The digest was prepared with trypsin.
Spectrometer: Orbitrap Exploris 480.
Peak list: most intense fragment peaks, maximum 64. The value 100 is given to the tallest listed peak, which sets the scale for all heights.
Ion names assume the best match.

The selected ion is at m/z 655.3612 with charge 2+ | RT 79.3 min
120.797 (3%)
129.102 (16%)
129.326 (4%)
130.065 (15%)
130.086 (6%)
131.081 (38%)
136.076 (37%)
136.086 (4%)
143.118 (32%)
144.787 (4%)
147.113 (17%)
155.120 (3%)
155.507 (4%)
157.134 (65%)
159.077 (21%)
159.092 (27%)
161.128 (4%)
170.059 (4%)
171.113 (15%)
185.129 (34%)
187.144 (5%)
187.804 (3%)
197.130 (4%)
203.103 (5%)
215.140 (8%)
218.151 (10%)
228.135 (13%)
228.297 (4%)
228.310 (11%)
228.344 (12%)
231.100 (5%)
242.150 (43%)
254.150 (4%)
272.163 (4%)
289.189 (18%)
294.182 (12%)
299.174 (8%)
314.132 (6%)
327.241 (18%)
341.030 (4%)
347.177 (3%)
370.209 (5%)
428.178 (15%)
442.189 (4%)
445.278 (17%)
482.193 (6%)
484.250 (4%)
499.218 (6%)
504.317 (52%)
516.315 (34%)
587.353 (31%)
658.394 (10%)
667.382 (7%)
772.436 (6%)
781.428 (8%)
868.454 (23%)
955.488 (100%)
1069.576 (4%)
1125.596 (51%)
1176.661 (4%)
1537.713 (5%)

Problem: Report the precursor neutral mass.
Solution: The m/z less the proton mass (1.00728), all multiplied by 2, is 1308.708 Da.

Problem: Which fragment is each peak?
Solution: 147.113 -> y1, 294.182 -> y2, 504.317 -> y4, 667.382 -> y5, 781.428 -> y6, 868.454 -> y7, 955.488 -> y8, 1125.596 -> y10, 185.129 -> b2, 242.150 -> b3, 129.102 -> y1-H2O, 130.086 -> y1-NH3, 157.134 -> a2, 143.118 -> internal LG-CO, 171.113 -> internal LG, 136.076 -> immonium Y

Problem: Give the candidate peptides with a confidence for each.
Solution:
  ALGISSNYPIFK	very strong

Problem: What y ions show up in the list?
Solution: y1, y2, y4, y5, y6, y7, y8 and y10.

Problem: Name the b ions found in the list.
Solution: b2 and b3.